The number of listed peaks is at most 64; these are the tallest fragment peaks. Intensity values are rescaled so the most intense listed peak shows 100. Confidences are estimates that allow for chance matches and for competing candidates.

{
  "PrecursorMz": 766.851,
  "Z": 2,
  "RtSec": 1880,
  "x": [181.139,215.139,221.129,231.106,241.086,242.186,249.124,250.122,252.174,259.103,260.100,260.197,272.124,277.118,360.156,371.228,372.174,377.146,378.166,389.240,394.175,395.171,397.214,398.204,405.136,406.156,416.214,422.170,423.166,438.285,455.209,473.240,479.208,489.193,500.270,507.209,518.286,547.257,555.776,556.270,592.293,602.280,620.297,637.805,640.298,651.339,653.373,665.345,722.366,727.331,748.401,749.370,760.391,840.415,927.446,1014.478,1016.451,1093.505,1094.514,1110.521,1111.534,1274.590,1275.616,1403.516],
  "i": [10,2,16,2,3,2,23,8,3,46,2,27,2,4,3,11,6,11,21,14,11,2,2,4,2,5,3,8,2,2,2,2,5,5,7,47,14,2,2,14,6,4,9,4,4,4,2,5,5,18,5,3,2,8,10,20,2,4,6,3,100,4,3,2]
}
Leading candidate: SGNYPSSLSNETDR(+6.02) [99%]
PTMs: a heavy SILAC label on R14; Bond coverage: 9 of 13; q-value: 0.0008; Protein's organism: Homo sapiens; Order not fixed by the main ion series: S1-N3, N10-E11, T12-D13
Peak annotations:
181.14  y1
397.21  y3
640.30  y5
727.33  y6
840.42  y7
927.45  y8
1014.48  y9
1111.53  y10
556.27  y10²⁺
1274.59  y11
637.81  y11²⁺
259.10  b3
422.17  b4
1094.51  y10-NH3
405.14  b4-NH3
231.11  a3
394.18  a4
272.12  internal-PSS

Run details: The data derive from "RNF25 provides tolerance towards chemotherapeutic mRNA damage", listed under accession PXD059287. The biological material was derived from Homo sapiens. Experimental condition: strain: HAP1; material: cells; dose: 5 µM; time: 4 hours; extract: diGly (ubiquitin remnant) peptide enrichment. Proteins were subjected to digestion with trypsin. Acquisition details: instrument Q Exactive Plus, fragmentation HCD.